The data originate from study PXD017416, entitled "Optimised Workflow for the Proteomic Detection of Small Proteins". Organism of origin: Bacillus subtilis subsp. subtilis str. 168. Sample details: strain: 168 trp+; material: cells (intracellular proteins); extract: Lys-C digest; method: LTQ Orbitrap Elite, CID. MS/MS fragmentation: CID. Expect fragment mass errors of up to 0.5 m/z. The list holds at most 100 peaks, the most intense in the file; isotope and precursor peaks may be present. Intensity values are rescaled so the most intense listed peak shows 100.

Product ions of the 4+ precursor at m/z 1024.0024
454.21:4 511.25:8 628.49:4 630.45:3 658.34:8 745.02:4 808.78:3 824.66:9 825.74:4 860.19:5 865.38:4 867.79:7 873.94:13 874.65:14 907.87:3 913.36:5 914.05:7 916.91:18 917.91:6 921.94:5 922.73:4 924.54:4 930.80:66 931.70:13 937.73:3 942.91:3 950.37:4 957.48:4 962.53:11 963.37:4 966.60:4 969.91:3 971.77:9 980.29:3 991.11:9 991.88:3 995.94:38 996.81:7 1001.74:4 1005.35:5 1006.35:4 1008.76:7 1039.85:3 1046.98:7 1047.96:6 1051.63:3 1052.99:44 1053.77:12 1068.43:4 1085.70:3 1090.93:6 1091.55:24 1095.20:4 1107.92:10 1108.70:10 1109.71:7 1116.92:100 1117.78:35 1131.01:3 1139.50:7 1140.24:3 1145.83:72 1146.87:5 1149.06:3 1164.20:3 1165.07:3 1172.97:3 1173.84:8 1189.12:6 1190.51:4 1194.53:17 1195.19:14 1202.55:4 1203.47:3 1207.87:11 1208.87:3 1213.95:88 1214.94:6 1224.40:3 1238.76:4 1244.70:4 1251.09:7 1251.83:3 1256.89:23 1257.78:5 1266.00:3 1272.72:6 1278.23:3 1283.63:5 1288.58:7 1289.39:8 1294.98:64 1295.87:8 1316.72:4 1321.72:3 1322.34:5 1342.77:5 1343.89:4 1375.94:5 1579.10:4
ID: (fo)-LANEGFYDGLTFHRVIPGFVSQGGC(cam)PHGTGTGGPGYTIK, 40%; LANEGFYDGLT(fo)FHRVIPGFVSQGGC(cam)PHGTGTGGPGYTIK, 10%
Too few site-determining ions to place the modification firmly.
Neutral mass: 4091.980 Da
Fragment annotation (best match): 916.91 = y_19^2+, 962.53 = y_28^3+, 995.94 = y_29^3+ or b_27^3+, 1051.63 = y_11, 1052.99 = y_31^3+, 1091.55 = y_12-NH3 or b_10-NH3, 1107.92 = y_23-H2O^2+ or y_23-NH3^2+, 1116.92 = y_23^2+, 1194.53 = y_34^3+, 1342.77 = y_14, 1343.89 = y_14 M+1